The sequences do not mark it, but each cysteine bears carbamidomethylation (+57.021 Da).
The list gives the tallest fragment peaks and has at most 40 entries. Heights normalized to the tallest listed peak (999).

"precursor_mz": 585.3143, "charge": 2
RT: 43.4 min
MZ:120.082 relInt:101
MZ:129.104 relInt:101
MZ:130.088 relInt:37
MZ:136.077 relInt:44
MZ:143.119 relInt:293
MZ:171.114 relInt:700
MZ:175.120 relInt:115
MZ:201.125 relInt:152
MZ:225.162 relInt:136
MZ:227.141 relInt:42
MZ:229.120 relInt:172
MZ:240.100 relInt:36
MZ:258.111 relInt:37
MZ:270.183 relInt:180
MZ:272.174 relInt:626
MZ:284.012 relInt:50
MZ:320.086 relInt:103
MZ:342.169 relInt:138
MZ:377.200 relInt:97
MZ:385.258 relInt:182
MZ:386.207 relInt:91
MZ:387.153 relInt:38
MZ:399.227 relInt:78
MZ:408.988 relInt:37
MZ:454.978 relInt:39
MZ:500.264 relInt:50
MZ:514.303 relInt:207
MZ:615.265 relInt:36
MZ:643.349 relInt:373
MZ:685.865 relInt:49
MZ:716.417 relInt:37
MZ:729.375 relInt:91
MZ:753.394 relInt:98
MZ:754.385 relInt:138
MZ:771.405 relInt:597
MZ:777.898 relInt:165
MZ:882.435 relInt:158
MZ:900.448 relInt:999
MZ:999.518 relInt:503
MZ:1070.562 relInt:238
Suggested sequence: VAVEQEEIPR (firm, 99%)
Theoretical neutral mass: 1168.6088 Da; Precursor error: +4.5 ppm; Bonds covered: 9 of 9; Protein match: L-2-hydroxyglutarate dehydrogenase, mitochondrial (L2HGDH, Q9H9P8); Taxon: Homo sapiens; Stretches of unproven order: none
Annotation: {"y7": 900.448, "b2": 171.114, "y2": 272.174, "y6": 771.405, "y8": 999.518, "y5": 643.349, "a2": 143.119, "y9": 1070.562, "y4": 514.303, "y3": 385.258, "b3": 270.183, "internal VE": 229.120, "y7-H2O": 882.435, "internal VE-CO": 201.125, "y6-NH3": 754.385, "y1": 175.120, "y6-H2O": 753.394, "y6-H2O++": 377.200, "y6++": 386.207, "b4": 399.227, "y8++": 500.264, "internal EQE": 387.153, "internal EQ": 258.111, "internal EQ-H2O": 240.100}

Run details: The sample derives from Homo sapiens. Fragmentation | HCD.